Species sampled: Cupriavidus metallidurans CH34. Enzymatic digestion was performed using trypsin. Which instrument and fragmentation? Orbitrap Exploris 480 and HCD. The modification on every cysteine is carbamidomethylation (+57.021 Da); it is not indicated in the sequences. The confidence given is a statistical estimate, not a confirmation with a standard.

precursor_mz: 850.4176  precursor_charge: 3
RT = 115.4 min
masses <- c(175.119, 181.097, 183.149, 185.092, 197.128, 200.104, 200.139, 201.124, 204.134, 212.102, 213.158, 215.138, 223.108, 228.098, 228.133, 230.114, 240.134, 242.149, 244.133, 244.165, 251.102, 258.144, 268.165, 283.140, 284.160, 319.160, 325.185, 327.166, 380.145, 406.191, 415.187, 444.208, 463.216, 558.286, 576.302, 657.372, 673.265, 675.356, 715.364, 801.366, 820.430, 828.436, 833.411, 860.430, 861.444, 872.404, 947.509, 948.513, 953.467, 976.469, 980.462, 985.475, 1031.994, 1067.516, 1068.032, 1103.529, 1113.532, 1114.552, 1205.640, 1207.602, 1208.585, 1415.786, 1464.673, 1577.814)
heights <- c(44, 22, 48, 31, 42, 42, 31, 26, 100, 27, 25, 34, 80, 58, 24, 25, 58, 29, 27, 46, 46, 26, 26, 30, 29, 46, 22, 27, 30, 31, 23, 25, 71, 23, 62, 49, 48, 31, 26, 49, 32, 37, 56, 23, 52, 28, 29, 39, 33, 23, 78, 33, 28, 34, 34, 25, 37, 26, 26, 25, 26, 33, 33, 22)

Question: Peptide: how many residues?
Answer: 26 amino acid residues.

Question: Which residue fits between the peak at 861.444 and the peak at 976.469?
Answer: The gap comes to 115.025. The residue that fits is aspartate (D), residue mass 115.027.

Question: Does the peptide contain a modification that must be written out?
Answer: Yes, it has deamidation on N24.

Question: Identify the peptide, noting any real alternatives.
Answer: {"GLSSAASAANAAIDHVHDWVLGSN[Deamidated]GK": "98%"}

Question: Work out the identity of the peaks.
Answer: 204.13: y2 | 319.16: y3 | 406.19: y4 | 463.22: y5 | 576.30: y6 | 675.36: y7 | 861.44: y8 | 976.47: y9 | 1113.53: y10 | 1464.67: y13 | 860.43: y16^2+ | 1031.99: y20^2+ | 1067.52: y21^2+ | 258.14: b3 | 223.11: y5-18^2+ | 558.29: y6-18 | 240.13: b3-18 | 327.17: b4-18 | 212.10: internal-SAA-18 | 230.11: internal-SAA

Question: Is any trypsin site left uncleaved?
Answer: No missed cleavages.

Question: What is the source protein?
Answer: Malate dehydrogenase (mdh, Q1LKG0), residues 236 to 261.

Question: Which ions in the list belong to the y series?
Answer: y2, y3, y4, y5, y6, y7, y8, y9, y10, y13, y16, y20 and y21.